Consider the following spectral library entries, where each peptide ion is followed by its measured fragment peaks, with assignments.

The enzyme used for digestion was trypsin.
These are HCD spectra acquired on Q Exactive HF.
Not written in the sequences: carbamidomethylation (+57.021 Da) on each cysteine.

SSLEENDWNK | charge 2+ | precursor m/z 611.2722
102.055 (Intensität 18) (imm(E))
129.066 (Intensität 21)
129.102 (Intensität 54) (y1-H2O)
130.086 (Intensität 15) (y1-NH3)
143.118 (Intensität 6)
147.076 (Intensität 48) (a2)
147.112 (Intensität 20) (y1)
157.061 (Intensität 11) (b2-H2O)
157.134 (Intensität 7)
159.092 (Intensität 27) (imm(W))
173.128 (Intensität 36) (internal SL-CO)
175.071 (Intensität 31) (b2)
175.119 (Intensität 12)
197.128 (Intensität 6)
201.123 (Intensität 26) (internal SL)
215.139 (Intensität 38) (internal LE-CO)
226.118 (Intensität 9)
229.119 (Intensität 8)
230.077 (Intensität 6) (internal ND)
242.150 (Intensität 11)
243.133 (Intensität 36) (internal LE)
259.093 (Intensität 8) (internal EE)
261.155 (Intensität 38) (y2)
270.144 (Intensität 60) (b3-H2O)
284.102 (Intensität 7)
288.202 (Intensität 8)
302.099 (Intensität 5)
322.187 (Intensität 6)
355.124 (Intensität 8)
359.119 (Intensität 10) (internal END)
399.187 (Intensität 7) (b4-H2O)
410.137 (Intensität 10)
416.156 (Intensität 7) (internal NDW)
417.198 (Intensität 6) (b4)
447.235 (Intensität 30) (y3)
457.251 (Intensität 15)
470.150 (Intensität 16)
488.165 (Intensität 8) (internal EEND)
490.262 (Intensität 6)
495.226 (Intensität 9)
523.220 (Intensität 7)
547.305 (Intensität 12)
562.261 (Intensität 19) (y4)
619.301 (Intensität 6)
623.277 (Intensität 9)
641.373 (Intensität 6)
645.331 (Intensität 12)
646.245 (Intensität 6)
657.211 (Intensität 6)
676.305 (Intensität 34) (y5)
702.341 (Intensität 6)
744.402 (Intensität 6)
766.336 (Intensität 9)
787.337 (Intensität 18) (y6-H2O)
788.328 (Intensität 7)
805.346 (Intensität 100) (y6)
899.363 (Intensität 6)
916.377 (Intensität 27) (y7-H2O)
930.451 (Intensität 13)
934.389 (Intensität 96) (y7)
994.453 (Intensität 7)
1047.476 (Intensität 25) (y8)
1059.499 (Intensität 6)
1113.526 (Intensität 16)
Probability: 0.99